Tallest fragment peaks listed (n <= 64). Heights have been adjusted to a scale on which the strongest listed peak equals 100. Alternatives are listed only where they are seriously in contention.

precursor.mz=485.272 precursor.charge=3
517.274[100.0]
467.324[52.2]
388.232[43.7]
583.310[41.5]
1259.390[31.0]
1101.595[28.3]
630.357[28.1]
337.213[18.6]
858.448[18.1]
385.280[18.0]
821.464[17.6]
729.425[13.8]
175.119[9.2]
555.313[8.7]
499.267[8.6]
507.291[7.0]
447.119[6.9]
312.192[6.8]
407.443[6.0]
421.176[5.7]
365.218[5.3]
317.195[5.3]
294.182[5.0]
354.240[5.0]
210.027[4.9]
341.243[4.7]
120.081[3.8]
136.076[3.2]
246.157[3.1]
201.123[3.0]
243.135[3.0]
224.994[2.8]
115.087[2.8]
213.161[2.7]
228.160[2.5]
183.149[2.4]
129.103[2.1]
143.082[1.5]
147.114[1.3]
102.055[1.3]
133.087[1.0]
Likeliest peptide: AAPLTAAEVLEAAAR
Reliability: almost certain, 99%
Modified residues: none
Elemental formula: C63H108N18O21
Calculated mass: 1452.7936 Da
Share of listed intensity explained: 59%
Bond coverage: 9 of 14
Protein's organism: Toxoplasma gondii
Observed mass: 1452.794 Da
Residues the ladder does not order: P3-L4, T5-E8
Ion assignments:
102.055  immonium E
115.087  a2
143.082  b2
175.119  y1
213.161  int. VL
243.135  int. LE
246.157  y2
294.182  int. PLT-H2O
312.192  int. PLT
317.195  y3
365.218  y7^2+
388.232  y4
499.267  y5-H2O
507.291  b6-H2O
517.274  y5
583.310  int. PLTAAE
630.357  y6
729.425  y7
1101.595  y11

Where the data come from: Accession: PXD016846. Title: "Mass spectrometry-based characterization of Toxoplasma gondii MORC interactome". The study covers Toxoplasma gondii RH and Toxoplasma gondii PRU. The sample: genotype: HA-Flag-tagged MORC, ku80 knockout; material: parasite cell extract, affinity purified eluate gel band; treatment: anti-FLAG pull-down of MORC. Proteins were proteolysed with trypsin.